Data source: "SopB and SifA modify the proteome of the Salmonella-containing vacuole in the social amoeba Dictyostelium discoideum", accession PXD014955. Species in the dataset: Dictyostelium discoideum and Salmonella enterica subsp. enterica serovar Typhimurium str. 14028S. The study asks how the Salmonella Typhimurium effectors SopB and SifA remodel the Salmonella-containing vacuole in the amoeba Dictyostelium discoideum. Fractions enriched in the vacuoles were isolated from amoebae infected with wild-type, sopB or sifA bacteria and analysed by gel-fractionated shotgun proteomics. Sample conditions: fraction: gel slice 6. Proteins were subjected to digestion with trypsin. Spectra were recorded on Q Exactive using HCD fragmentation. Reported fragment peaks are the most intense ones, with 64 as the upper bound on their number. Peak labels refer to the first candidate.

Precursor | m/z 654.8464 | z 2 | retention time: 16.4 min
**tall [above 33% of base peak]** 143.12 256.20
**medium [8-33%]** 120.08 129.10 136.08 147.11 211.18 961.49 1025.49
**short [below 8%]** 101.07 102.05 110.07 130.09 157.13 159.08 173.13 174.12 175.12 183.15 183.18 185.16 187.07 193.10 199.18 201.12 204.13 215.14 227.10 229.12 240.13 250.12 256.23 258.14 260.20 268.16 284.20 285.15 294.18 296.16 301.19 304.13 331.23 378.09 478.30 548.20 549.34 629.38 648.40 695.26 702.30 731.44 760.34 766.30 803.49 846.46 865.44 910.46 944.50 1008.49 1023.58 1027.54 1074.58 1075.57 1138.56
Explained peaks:
mz,ion
147.11,y1 +K
260.20,y2 +L
331.23,y3 +A
478.30,y4 +F
549.34,y5 +A
648.40,y6 +V
910.46,y8 +DM(+15.99)
1025.49,y9 +D
1138.56,y10 +I
284.20,b2 +(+57.02)-LI
760.34,b6
129.10,y1-H2O
130.09,y1-NH3
731.44,y7-CH4SO
846.46,y8-CH4SO
961.49,y9-CH4SO
1008.49,y9-NH3
1074.58,y10-CH4SO
143.12,a1
256.20,a2
201.12,internal ID-CO
229.12,internal ID
378.09,internal DDM(+15.99)
120.08,F immonium
Ranked matches:
1. (+57.02)-LIDDM(+15.99)VAFALK | 90%
Modifications: carbamidomethylation on the N-terminus and oxidation on M5 | Theoretical neutral mass: 1307.6795 Da | Precursor mass error: -1.0 ppm | Bond coverage: 9 of 10 | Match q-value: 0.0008 | Protein match: Isocitrate dehydrogenase [NADP], mitochondrial (idhM, Q75JR2) | Taxon: Dictyostelium discoideum | Precursor neutral mass: 1307.678 Da